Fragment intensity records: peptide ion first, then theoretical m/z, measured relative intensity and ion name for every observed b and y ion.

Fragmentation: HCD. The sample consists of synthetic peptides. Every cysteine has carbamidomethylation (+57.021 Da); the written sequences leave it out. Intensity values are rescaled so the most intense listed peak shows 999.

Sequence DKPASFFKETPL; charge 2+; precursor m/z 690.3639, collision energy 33
(229.155,999) y(2)|(244.129,150) b(2)|(330.202,90) y(3)|(341.182,30) b(3)|(412.219,30) b(4)|(499.251,10) b(5)|(568.803,130) y(10) 2+|(587.340,70) y(5)
(632.850,20) y(11) 2+|(646.320,20) b(6)|(734.408,60) y(6)|(793.388,40) b(7)|(881.477,40) y(7)|(921.483,20) b(8)|(968.509,80) y(8)|(1039.546,50) y(9)
(1050.526,30) b(9)|(1136.599,130) y(10)|(1151.573,80) b(10)

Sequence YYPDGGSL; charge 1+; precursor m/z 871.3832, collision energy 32
(219.134,30) y(2)|(327.134,200) b(2)|(333.177,30) y(4)|(448.204,50) y(5)|(545.257,999) y(6)|(708.320,60) y(7)

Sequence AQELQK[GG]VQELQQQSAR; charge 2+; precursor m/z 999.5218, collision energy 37
(175.119,200) y(1)|(200.103,649) b(2)|(246.156,70) y(2)|(329.146,619) b(3)|(333.188,180) y(3)|(442.230,160) b(4)|(461.247,130) y(4)|(570.288,40) b(5)
(589.305,240) y(5)|(717.364,340) y(6)|(812.426,40) b(6)|(830.448,410) y(7)|(959.490,440) y(8)|(1087.549,999) y(9)|(1168.596,30) b(9)|(1186.617,969) y(10)
(1428.755,410) y(11)|(1556.814,230) y(12)|(1669.898,50) y(13)